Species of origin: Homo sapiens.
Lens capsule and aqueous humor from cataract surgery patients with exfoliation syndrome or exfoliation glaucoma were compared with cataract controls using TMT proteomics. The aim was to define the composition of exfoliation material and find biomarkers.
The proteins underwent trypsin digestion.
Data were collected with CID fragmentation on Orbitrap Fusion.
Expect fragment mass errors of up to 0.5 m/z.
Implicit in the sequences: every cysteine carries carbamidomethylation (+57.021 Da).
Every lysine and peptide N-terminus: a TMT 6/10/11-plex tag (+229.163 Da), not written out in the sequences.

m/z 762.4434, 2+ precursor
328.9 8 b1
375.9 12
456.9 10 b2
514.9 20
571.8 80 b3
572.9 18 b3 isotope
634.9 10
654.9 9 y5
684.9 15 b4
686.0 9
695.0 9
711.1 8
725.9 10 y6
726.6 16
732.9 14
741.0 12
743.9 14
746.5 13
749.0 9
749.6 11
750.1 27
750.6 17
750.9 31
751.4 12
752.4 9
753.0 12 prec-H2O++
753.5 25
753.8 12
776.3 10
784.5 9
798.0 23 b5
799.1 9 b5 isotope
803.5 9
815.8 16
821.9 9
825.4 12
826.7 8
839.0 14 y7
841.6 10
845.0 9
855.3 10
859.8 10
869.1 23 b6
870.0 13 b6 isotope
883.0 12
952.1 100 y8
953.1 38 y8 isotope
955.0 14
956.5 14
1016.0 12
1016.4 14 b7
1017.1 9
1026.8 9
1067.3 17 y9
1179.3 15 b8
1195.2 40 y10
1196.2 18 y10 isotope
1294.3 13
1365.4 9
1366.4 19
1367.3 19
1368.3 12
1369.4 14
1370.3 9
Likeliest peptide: VQDILAFYLGR (99%)
Mods: only the fixed ones; Calculated monoisotopic mass: 1522.8711 Da; Precursor error: +0.8 ppm; Share of listed intensity explained: 46%; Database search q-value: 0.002; Neutral mass: 1522.872 Da; Stretches of unproven order: L9-R11